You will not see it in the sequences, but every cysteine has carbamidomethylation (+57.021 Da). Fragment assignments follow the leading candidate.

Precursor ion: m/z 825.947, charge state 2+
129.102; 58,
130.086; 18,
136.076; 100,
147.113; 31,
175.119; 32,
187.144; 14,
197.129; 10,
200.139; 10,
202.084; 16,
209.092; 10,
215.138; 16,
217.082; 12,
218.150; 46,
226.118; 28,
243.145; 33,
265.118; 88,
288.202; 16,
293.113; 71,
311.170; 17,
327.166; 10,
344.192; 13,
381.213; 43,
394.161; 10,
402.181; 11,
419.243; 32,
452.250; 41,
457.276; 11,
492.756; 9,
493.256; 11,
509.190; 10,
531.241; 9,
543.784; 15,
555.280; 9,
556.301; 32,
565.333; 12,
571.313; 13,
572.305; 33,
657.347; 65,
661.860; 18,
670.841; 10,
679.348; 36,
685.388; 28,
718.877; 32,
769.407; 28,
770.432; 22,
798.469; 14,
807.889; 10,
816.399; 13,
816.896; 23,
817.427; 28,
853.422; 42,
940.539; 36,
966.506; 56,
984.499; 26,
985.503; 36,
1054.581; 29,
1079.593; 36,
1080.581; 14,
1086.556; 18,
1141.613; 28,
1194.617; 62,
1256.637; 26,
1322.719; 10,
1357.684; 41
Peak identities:
y1 +K: 147.113
y2 +A: 218.150
y3 +Y: 381.213
y4 +A: 452.250
y5 +I: 565.333
y7 +CQ: 853.422
y8 +I: 966.506
y9 +I: 1079.593
y10 +D: 1194.617
y11 +K: 1322.719
y11^2: 661.860
y12^2 +N: 718.877
y13^2 +T: 769.407
b2 +IT: 215.138
b4 +NK: 457.276
b5 +D: 572.305
b6 +I: 685.388
b7 +I: 798.469
b9 +CQ: 1086.556
b9^2: 543.784
y1-18: 129.102
y1-17: 130.086
y2-18: 200.139
b2-18: 197.129
b3-18: 311.170
b5-17: 555.280
a2: 187.144
parent-17^2: 817.427
NK internal: 243.145
TNK internal: 344.192
ICQ internal: 402.181
Y immonium: 136.076
Candidate: ITNKDIICQIAYAK (prob. 0.99)
Mods: only the fixed ones | Molecular formula: C73H123N19O22S | Monoisotopic mass: 1649.8811 Da | Share of listed intensity explained: 53% | Cleavages seen: 12 of 13 | Protein's organism: Nematostella vectensis | Observed mass: 1649.879 Da | Residues the ladder does not order: C8-Q9
Probably mixed in: YETDSNLGITHMLR, 2+, precursor 825.40. Ions: y1 175.119, y2 288.202, b2 293.113, b3 394.161, y3 419.243, b4 509.190, y4 556.301, y5 657.347, y6 770.432, y8 940.539, y9 1054.581, y10 1141.613, y11 1256.637, y12 1357.684

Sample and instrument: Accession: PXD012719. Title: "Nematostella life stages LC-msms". The material is from Nematostella vectensis. The proteins were cleaved with trypsin. Fragmentation by HCD; spectra measured on Q Exactive.